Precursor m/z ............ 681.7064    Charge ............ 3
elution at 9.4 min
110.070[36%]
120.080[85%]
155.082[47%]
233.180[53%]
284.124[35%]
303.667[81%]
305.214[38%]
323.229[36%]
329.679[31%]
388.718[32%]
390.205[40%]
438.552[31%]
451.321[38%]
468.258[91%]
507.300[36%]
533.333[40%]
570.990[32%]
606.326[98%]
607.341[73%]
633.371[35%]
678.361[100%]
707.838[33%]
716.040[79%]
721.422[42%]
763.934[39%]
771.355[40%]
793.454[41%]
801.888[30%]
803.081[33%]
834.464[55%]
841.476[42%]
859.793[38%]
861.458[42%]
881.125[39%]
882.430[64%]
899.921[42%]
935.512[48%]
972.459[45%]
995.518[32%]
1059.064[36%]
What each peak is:
m/z 451.321: y1 +K(+304.21)
m/z 935.512: y6
m/z 468.258: y6(2+)
m/z 606.326: b3 +(+304.21)-GPM(+15.99)
m/z 882.430: b5 +FE
m/z 995.518: b6 +L
m/z 284.124: int(PGE)
m/z 390.205: int(FEL)
m/z 120.080: Imm-F
m/z 305.214: tag ion
Candidate: (+304.21)-GPM(+15.99)FELLPGESNK(+304.21)
ID confidence: high, 90%
Mods: a TMTpro tag on the N-terminus, oxidation on M3 and a TMTpro tag on K13
Elemental formula: C79[13C]14H149N17[15N]4O27S
Mass error: -1.5 ppm
Intensity explained: 30%
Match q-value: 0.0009
Protein match: Serglycin (SRGN, P10124)

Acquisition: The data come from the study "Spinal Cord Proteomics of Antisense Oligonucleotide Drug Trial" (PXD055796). The sample is from Homo sapiens. The sample: run type: fraction series; material: spinal cord tissue; extract: high-pH reversed-phase peptide fraction; fraction: 05. The protease here was trypsin. Which instrument and fragmentation? Orbitrap Astral and HCD.